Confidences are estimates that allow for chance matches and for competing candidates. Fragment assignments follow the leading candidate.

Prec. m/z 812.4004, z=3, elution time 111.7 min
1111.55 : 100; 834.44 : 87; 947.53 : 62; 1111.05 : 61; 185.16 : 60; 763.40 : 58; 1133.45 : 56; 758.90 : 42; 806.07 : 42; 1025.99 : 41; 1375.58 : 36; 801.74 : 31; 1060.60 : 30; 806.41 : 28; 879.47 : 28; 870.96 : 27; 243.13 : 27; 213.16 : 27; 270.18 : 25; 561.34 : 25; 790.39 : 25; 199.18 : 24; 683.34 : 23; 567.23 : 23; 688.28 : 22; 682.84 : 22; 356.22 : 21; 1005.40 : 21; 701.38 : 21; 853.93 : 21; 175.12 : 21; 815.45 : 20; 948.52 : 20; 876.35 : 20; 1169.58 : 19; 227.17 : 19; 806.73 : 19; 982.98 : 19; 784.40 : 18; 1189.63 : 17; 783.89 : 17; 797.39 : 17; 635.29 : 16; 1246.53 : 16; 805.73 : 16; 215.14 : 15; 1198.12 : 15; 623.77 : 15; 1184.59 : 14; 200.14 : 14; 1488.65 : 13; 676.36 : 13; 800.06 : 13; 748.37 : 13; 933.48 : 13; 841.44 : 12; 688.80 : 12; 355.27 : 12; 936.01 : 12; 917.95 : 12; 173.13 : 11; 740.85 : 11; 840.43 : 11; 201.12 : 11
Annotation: y3-H2O (355.27), internal LEL (356.22), y5 (561.34), b9 2+ (567.23), b10 2+ (623.77), y6 (676.36), b11 2+ (688.28), y7 (763.40), p-NH3 3+ (806.73), y8 (834.44), b7 (876.35), y9 (947.53), b8 (1005.40), y10 (1060.60), b9 (1133.45), y11 (1189.63), b10 (1246.53), b11 (1375.58), b12 (1488.65)
Peptide: LYHMSEDEQLELLASDGMLLK
Match confidence: firm, 99%
Modified residues: none
Error: +1.4 ppm
Measured neutral mass: 2434.179 Da
Order taken from the database: L1-D7, G17-K21

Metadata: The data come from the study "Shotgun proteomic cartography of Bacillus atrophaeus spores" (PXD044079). Taxonomy: Bacillus atrophaeus ATCC 9372. The sample: strain: ATCC 9372; material: spores; extract: SDS-PAGE single band, trypsin digest. Enzyme used for proteolysis: trypsin. MS/MS acquired on Q Exactive HF.